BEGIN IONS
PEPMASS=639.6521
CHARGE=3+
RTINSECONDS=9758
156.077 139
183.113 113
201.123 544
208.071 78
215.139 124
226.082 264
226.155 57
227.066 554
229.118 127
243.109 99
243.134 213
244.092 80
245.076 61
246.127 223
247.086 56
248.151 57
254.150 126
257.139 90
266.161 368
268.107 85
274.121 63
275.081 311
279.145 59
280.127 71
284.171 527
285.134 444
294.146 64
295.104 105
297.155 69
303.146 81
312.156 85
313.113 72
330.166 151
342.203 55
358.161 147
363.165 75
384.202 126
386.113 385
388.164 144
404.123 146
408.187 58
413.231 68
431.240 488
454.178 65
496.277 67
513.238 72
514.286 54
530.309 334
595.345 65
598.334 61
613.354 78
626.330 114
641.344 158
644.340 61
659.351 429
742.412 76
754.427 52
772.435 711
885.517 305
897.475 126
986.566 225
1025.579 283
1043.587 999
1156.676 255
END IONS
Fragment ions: y2 +HK = 284.171; y3 +F = 431.240; y4 +V = 530.309; y5 +E = 659.351; y6 +I = 772.435; y7 +I = 885.517; y8 +T = 986.566; y9 +G = 1043.587; y10 +L = 1156.676; b2 +[+42.0106]-SD = 245.076; b3 +L = 358.161; y2-18 = 266.161; y3-18 = 413.231; y5-18 = 641.344; y6-18 = 754.427; y9-18 = 1025.579; b2-18 = 227.066; a3 = 330.166; DL-28 internal = 201.123; TI internal = 215.139; EN-18 internal = 226.082; DL internal = 229.118; LE internal = 243.134; EN internal = 244.092; C[+57.0215]L-28 internal = 246.127; NC[+57.0215]-28 internal = 247.086; FH-28 internal = 257.139; C[+57.0215]L internal = 274.121; NC[+57.0215] internal = 275.081; FH internal = 285.134; IEV internal = 342.203; VFH internal = 384.202; ENC[+57.0215]-18 internal = 386.113; NC[+57.0215]L internal = 388.164; ENC[+57.0215] internal = 404.123
Candidate: [+42.0106]-SDLENC[+57.0215]LGTIIEVFHK (confidence 99%)
PTMs: acetylation on the N-terminus and carbamidomethylation on C6 | Monoisotopic mass: 1915.9350 Da | Mass error: -0.3 ppm | Explained intensity: 80% | Backbone bonds with an ion: 11 of 15 | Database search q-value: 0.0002

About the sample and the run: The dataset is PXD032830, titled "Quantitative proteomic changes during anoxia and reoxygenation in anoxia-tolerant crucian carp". Proteolysis was carried out with trypsin. Instrument for these spectra: Q Exactive.